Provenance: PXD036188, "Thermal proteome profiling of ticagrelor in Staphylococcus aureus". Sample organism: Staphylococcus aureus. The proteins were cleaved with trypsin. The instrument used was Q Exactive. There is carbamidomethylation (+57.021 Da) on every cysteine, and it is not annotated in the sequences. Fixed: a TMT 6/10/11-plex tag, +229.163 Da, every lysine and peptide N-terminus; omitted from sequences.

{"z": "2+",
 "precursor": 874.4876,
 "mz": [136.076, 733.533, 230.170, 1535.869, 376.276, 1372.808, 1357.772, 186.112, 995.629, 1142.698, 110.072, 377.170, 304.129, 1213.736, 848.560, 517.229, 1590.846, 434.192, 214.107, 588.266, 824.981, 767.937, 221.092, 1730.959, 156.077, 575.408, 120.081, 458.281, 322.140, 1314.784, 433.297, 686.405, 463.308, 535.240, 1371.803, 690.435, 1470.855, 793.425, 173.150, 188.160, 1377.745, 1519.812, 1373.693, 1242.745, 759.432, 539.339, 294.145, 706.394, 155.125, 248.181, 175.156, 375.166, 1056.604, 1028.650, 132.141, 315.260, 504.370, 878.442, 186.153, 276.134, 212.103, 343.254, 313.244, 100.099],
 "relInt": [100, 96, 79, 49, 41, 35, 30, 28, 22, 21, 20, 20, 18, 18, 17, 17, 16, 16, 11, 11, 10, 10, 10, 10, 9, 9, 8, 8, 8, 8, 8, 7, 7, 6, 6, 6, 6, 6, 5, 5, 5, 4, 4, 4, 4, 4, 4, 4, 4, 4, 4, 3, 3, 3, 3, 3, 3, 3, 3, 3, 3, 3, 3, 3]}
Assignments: 376.276 (y1+), 539.339 (y2+), 343.254 (b1+), 458.281 (b2+), 878.442 (b6+), 315.260 (a1+), 120.081 (F immonium), 136.076 (Y immonium), 230.170 (whole tag)
Rank 1: IDYAGEFALYK
How sure: near certain
Competing matches: nothing close
Formula: C78[13C]8H128N14[15N]2O22
Monoisotopic mass: 1746.9598 Da
Precursor error: +0.5 ppm
Intensity explained: 28%
Bonds covered: 5 of 10
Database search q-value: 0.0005
Residues whose order the peaks leave open: Y3-E6, F7-L9